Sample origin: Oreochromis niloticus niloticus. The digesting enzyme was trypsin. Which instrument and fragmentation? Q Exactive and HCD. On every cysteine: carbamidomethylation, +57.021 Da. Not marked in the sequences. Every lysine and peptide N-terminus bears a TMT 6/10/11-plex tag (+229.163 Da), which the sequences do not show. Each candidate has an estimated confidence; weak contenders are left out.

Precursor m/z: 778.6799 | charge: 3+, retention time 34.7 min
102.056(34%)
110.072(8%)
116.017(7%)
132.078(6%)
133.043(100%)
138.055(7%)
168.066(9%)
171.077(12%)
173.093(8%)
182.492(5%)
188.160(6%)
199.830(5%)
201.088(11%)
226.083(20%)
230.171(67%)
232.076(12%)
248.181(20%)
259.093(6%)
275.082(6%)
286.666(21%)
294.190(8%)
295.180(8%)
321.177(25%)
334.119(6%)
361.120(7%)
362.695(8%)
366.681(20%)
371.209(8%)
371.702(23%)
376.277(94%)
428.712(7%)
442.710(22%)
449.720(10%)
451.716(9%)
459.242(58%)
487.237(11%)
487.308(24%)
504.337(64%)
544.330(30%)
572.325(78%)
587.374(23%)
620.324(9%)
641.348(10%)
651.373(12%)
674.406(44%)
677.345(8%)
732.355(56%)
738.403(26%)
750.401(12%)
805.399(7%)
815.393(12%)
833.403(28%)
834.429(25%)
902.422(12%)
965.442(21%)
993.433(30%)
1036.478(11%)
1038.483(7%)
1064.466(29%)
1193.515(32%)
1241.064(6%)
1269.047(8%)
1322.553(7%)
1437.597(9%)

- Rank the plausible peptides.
  DNICTCAEENCSM[+15.9949]QK (0.99)

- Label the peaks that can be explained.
  102.056 = E immonium | 133.043 = C(cam) immonium | 173.093 = internal AE-CO | 201.088 = internal AE | 230.171 = whole tag | 232.076 = internal CA | 259.093 = internal EE | 275.082 = internal NC | 361.120 = internal CAE | 376.277 = y1 | 449.720 = y5²⁺ | 459.242 = b2 | 487.308 = y2-NH3 | 504.337 = y2 | 544.330 = a3 | 572.325 = b3 | 587.374 = y3-CH4SO | 651.373 = y3 | 674.406 = y4-CH4SO | 732.355 = b4 | 738.403 = y4 | 815.393 = b5-H2O | 833.403 = b5 | 965.442 = a6 | 993.433 = b6 | 1036.478 = a7 | 1064.466 = b7 | 1193.515 = b8 | 1322.553 = b9

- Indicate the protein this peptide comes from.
  Complement C3 (LOC100700974, A0A669DMD7), residues 1495 to 1509 (other genes whose proteins hold it: 2).

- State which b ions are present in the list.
  b2, b3, b4, b5, b6, b7, b8 and b9.

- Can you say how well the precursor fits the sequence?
  The expected m/z is 778.6793, making the error +0.7 ppm.

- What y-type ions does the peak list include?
  y1, y2, y3, y4 and y5.